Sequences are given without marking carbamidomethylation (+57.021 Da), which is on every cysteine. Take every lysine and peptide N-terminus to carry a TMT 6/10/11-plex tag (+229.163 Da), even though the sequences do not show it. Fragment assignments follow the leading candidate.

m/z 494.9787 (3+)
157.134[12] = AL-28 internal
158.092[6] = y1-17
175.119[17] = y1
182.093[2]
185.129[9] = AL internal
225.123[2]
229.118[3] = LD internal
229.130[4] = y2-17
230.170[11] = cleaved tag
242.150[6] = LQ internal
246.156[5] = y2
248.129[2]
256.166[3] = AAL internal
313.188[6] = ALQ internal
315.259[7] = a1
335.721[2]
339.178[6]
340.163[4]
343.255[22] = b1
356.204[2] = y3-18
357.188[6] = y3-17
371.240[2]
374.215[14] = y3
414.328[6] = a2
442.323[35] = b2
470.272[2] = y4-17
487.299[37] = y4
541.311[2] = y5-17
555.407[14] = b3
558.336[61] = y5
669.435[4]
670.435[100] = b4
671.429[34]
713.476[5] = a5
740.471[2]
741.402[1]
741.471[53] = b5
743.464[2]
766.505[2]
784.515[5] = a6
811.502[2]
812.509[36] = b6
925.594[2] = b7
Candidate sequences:
- LVLDAALALQAR, 99%
Modified residues: only the fixed ones | Formula: C64[13C]4H120N17[15N]O18 | Error: +0.7 ppm | Explained intensity: 88% | From protein: Alpha-1,3/1,6-mannosyltransferase ALG2 (ALG2, Q9H553) | Residues: 32-43 | Taxon: Homo sapiens | Neutral mass: 1481.914 Da | Stretches of unproven order: none

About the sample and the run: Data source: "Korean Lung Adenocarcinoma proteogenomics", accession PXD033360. Biological source: Homo sapiens. Experimental condition: material: lung tissue; clinical group: never-smoker lung adenocarcinoma without EGFR or ALK alteration; extract: tryptic peptides, high-pH reversed-phase fraction, global proteome; fraction: 2. The peptides come from proteins digested with trypsin. Spectra from Q Exactive, fragmentation method HCD.